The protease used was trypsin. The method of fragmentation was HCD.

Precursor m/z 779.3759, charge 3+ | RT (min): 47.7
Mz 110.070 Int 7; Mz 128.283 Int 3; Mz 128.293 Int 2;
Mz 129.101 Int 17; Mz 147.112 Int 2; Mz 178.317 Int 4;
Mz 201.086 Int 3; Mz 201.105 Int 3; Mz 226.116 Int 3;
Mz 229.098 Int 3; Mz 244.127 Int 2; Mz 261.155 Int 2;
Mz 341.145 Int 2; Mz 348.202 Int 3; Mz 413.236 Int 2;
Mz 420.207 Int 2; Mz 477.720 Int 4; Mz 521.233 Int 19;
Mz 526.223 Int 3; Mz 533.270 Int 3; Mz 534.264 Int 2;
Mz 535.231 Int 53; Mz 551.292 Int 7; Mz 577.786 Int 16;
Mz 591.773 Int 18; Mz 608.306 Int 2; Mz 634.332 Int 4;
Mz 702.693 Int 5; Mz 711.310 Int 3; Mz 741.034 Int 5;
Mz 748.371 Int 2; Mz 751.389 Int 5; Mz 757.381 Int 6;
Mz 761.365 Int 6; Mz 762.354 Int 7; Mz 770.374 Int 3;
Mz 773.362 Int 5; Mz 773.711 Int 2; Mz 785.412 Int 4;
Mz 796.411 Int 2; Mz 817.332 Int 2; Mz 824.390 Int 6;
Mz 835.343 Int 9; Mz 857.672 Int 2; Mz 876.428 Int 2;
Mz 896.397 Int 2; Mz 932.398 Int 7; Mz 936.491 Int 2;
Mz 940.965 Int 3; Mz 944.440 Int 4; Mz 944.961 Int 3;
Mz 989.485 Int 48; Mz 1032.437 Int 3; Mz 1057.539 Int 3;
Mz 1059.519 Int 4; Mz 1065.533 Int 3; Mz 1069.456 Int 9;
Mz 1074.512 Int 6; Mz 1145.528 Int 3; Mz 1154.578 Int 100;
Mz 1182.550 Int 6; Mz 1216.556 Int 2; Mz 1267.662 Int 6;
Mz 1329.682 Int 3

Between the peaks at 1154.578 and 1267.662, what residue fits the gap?
Difference 113.084, in line with leucine or isoleucine (L/I) (residue mass 113.084).

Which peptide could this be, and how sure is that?
1. DDKPESYPHIPLNRPGTAEEA (99%)

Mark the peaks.
* 944.440 = y9+
* 1154.578 = y11+
* 577.786 = y11++
* 1267.662 = y12+
* 634.332 = y12++
* 751.389 = y14++
* 876.428 = y16++
* 940.965 = y17++
* 989.485 = y18++
* 702.693 = y19+++
* 741.034 = y20+++
* 835.343 = b7+
* 932.398 = b8+
* 1069.456 = b9+
* 535.231 = b9++
* 1182.550 = b10+
* 591.773 = b10++
* 1059.519 = b19++
* 201.086 = y2-H2O+
* 341.145 = b3-H2O+
* 817.332 = b7-H2O+
* 526.223 = b9-H2O++
* 244.127 = int DK
* 348.202 = int PHI
* 711.310 = int PESYPH
* 110.070 = imm H